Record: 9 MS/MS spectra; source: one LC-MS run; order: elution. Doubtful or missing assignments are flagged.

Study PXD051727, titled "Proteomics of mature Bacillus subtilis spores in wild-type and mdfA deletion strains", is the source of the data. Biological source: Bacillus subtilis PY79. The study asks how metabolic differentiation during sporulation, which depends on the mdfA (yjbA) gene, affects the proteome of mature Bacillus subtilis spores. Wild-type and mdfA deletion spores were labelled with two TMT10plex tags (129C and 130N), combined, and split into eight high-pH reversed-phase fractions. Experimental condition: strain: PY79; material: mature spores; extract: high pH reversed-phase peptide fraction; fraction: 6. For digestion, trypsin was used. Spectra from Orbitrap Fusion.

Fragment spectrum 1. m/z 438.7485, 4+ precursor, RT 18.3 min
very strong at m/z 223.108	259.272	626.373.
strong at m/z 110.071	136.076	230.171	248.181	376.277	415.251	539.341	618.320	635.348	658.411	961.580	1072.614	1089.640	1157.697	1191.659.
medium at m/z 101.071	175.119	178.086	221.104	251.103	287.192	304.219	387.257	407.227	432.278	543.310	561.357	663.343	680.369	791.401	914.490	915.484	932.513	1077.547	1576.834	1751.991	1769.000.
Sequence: [TMT6plex]-GQQHQ[Ammonia-loss]FRPGQK[TMT6plex] [70%]
Peak annotations: imm Q (101.071) | imm H (110.071) | cleaved tag (230.171) | b_1 (287.192) | y_1 (376.277) | a_2 (387.257) | b_2 (415.251) | b_3 (543.310) | y_3 (561.357) | y_4 (658.411) | b_4-NH3 (663.343) | b_4 (680.369) | b_5 (791.401) | y_6 (961.580) | y_7 (1072.614) | b_7-NH3 (1077.547)

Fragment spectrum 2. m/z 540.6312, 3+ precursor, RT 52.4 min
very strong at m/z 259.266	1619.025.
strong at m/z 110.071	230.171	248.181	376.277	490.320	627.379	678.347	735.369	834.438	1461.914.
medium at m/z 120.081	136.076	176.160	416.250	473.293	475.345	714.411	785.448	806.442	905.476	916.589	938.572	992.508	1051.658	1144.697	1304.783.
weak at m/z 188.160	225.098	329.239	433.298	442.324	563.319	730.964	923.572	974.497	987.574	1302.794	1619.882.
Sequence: [TMT6plex]-WFN[Deamidated]GVASHNK[TMT6plex] at M+1 [90%]
Modified residues: a TMT 6/10/11-plex tag on the N-terminus, deamidation on N3 and a TMT 6/10/11-plex tag on K10; Protein's organism: Bacillus subtilis; Residues the ladder does not order: none
Peak annotations: imm H (110.071) | imm F (120.081) | cleaved tag (230.171) | y_1 (376.277) | b_1 (416.250) | y_2-NH3 (473.293) | y_2 (490.320) | b_2 (563.319) | y_3 (627.379) | b_3 (678.347) | y_4 (714.411) | b_4 (735.369) | y_5 (785.448) | a_5 (806.442) | b_5 (834.438) | b_6 (905.476) | b_7-H2O (974.497) | b_7 (992.508)

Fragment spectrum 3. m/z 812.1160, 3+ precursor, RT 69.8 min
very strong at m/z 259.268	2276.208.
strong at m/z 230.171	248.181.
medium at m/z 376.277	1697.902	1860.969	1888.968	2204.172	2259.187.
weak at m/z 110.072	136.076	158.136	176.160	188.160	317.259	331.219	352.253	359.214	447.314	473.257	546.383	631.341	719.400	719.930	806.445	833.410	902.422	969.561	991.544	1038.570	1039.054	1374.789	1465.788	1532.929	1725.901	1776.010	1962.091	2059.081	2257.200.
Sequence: unidentified

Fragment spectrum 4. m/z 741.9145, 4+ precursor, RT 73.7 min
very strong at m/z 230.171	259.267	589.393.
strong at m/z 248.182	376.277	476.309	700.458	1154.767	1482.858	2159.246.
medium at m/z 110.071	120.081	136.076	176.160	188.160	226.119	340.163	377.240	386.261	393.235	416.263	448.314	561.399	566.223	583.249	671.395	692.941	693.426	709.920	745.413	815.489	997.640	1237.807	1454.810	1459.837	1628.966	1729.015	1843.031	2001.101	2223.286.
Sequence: [TMT6plex]-FVIPQNQDVEDFM[Oxidation]PK[TMT6plex]PQVK[TMT6plex] at M+2 [70%]; alternatively [TMT6plex]-FVIPQ[Deamidated]NQDVEDFM[Oxidation]PK[TMT6plex]PQVK[TMT6plex] at M+1 [15%]
Protein's organism: Bacillus subtilis
Peak annotations, taking the likeliest candidate: imm F (120.081) | cleaved tag (230.171) | internal-PQN (340.163) | y_1 (376.277) | b_1 (377.240) | a_2 (448.314) | b_2 (476.309) | a_3 (561.399) | internal-PQNQD (583.249) | b_3 (589.393) | y_4 (700.458) | y_6 (1154.767) | y_7-CH4SO (1237.807) | y_12-CH4SO (1843.031)

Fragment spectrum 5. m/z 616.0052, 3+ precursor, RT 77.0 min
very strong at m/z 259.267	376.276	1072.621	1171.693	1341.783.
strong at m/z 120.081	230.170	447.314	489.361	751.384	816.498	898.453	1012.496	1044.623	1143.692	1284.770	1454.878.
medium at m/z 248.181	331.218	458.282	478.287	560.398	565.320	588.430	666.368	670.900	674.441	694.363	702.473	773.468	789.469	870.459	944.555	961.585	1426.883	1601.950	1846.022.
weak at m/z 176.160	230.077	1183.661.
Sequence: [TMT6plex]-TFSEGFNMNVIK[TMT6plex] at M+1 [99%]
Modified residues: a TMT 6/10/11-plex tag on the N-terminus and a TMT 6/10/11-plex tag on K12; Protein's organism: Bacillus subtilis; Residues the ladder does not order: none
Peak annotations: imm F (120.081) | cleaved tag (230.170) | b_1 (331.218) | y_1 (376.276) | b_2 (478.287) | y_2 (489.361) | b_3 (565.320) | y_3 (588.430) | a_4 (666.368) | b_4 (694.363) | y_4 (702.473) | b_5 (751.384) | a_6 (870.459) | b_6 (898.453) | b_7 (1012.496)

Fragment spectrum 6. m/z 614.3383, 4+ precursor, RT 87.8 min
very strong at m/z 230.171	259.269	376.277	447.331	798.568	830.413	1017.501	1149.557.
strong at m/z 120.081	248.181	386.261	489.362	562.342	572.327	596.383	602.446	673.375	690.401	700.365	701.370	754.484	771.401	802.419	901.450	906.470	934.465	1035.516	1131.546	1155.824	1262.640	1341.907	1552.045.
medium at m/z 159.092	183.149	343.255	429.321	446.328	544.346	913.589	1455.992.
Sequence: [TMT6plex]-AHFDAYTNLIFQIQGEK[TMT6plex] at M+1 [98%]
Modified residues: a TMT 6/10/11-plex tag on the N-terminus and a TMT 6/10/11-plex tag on K17; Protein's organism: Bacillus subtilis; Residues the ladder does not order: A1-D4, I10-I13, G15-E16
Peak annotations: imm F (120.081) | cleaved tag (230.171) | y_1 (376.277) | y_3 (562.342) | y_4-NH3 (673.375) | y_4 (690.401) | b_4 (700.365) | b_4 isotope (701.370) | b_5 (771.401) | a_6 (906.470) | b_6 (934.465) | b_7-H2O (1017.501) | b_7 (1035.516) | b_8-H2O (1131.546) | b_8 (1149.557) | b_9 (1262.640)

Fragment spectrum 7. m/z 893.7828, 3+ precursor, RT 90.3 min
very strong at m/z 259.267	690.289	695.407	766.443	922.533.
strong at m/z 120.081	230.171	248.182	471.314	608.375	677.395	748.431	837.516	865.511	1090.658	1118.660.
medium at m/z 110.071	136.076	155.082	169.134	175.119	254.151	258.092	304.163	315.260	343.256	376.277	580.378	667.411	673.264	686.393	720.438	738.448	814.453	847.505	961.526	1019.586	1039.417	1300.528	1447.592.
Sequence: [TMT6plex]-LQHSAVGPVLFGGFSFDPC[Carbamidomethyl]EER at M+1 [99%]
Modified residues: a TMT 6/10/11-plex tag on the N-terminus and carbamidomethylation on C19; Protein's organism: Bacillus subtilis; Residues the ladder does not order: G12-F14, S15-D17, P18-E20
Peak annotations: imm H (110.071) | imm F (120.081) | internal-GP (155.082) | y_1 (175.119) | cleaved tag (230.171) | internal-VGP (254.151) | internal-PC[Carbamidomethyl] (258.092) | y_2 (304.163) | a_1 (315.260) | b_1 (343.256) | b_2 (471.314) | a_3 (580.378) | b_3 (608.375) | a_4 (667.411) | y_5-NH3 (673.264) | b_4-H2O (677.395) | y_5 (690.289) | b_4 (695.407) | a_5 (738.448) | b_5-H2O (748.431) | b_5 (766.443) | a_6 (837.516) | b_6-H2O (847.505) | b_6 (865.511) | b_7 (922.533) | b_8 (1019.586) | y_8 (1039.417) | a_9 (1090.658) | b_9 (1118.660) | y_11 (1300.528) | y_12 (1447.592)

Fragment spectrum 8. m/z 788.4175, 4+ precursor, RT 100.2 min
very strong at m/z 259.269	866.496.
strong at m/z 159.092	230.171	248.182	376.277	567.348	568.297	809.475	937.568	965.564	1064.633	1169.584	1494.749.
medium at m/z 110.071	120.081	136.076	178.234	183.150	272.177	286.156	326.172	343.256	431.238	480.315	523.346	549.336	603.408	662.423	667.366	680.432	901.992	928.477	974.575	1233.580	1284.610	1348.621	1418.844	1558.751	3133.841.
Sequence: [TMT6plex]-IHSLEGVVWIIDPIDGTM[Oxidation]NFVHQQR at M+1 [99%]
Modified residues: a TMT 6/10/11-plex tag on the N-terminus and oxidation on M18; Protein's organism: Bacillus subtilis; Residues the ladder does not order: W9-D12, P13-I14, G16-M18, N19-F20, Q23-R25
Peak annotations: imm H (110.071) | imm F (120.081) | imm W (159.092) | cleaved tag (230.171) | internal-VW (286.156) | internal-IDP (326.172) | b_1 (343.256) | y_3 (431.238) | b_2 (480.315) | b_3-H2O (549.336) | b_3 (567.348) | y_4 (568.297) | b_4-H2O (662.423) | y_5 (667.366) | b_4 (680.432) | b_5 (809.475) | b_6 (866.496) | y_7 (928.477) | a_7 (937.568) | b_7 (965.564) | b_8 (1064.633) | y_10-CH4SO (1169.584) | y_10 (1233.580) | y_11-CH4SO (1284.610) | y_11 (1348.621) | y_13-CH4SO (1494.749) | y_13 (1558.751)

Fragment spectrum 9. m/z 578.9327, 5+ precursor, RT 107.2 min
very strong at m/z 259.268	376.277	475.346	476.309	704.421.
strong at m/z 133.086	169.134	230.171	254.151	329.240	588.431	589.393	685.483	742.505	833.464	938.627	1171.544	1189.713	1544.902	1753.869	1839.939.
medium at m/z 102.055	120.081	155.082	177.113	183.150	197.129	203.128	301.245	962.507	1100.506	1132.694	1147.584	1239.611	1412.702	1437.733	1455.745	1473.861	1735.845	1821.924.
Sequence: no reliable match